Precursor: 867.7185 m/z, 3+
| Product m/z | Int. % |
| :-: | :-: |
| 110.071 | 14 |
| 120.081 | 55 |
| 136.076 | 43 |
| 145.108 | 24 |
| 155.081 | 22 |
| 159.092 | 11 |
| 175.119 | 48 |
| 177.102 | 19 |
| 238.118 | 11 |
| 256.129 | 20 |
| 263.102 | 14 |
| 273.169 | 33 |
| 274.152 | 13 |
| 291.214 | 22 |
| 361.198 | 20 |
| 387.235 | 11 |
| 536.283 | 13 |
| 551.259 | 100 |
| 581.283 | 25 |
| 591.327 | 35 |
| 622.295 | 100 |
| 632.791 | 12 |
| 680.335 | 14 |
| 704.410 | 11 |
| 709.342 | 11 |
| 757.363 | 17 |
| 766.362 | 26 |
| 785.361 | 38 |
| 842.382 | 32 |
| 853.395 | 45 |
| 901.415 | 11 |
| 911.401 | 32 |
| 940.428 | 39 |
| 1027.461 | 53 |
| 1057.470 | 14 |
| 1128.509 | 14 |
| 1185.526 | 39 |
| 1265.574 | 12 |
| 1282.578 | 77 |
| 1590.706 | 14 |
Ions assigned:
mz,ion
175.119,y1 +R
361.198,y2 +W
581.283,y4 +GY
709.342,y5 +Q
766.362,y6 +G
853.395,y7 +S
940.428,y8 +S
1027.461,y9 +S
1128.509,y10 +T
1185.526,y11 +G
1282.578,y12 +P
273.169,b1 +[iTRAQ4plex]-Q
551.259,b3 +YD
622.295,b4 +A
785.361,b5 +Y
842.382,b6 +G
1057.470,b9 +SAG
632.791,y12-H2O(2+)
911.401,b7-H2O
757.363,a5
155.081,PG internal
238.118,PGT-H2O internal
256.129,PGT internal
263.102,FD internal
120.081,immonium F
136.076,immonium Y
159.092,immonium W
145.108,tag ion
Assignment: [iTRAQ4plex]-QYDAYGSAGFDPGTSSSGQGYWR
Posterior probability: 0.99
Not ruled out: n/a
Elemental formula: C112[13C]3H157N30[15N]O39; Monoisotopic mass: 2600.1326 Da; Precursor error: +0.4 ppm; Matched intensity: 84%; Bond coverage: 17 of 22; Observed mass: 2600.134 Da

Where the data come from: The sample material stems from Mus musculus. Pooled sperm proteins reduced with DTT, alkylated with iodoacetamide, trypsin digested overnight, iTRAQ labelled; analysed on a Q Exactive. enzyme=trypsin. Analysis was carried out on Q Exactive.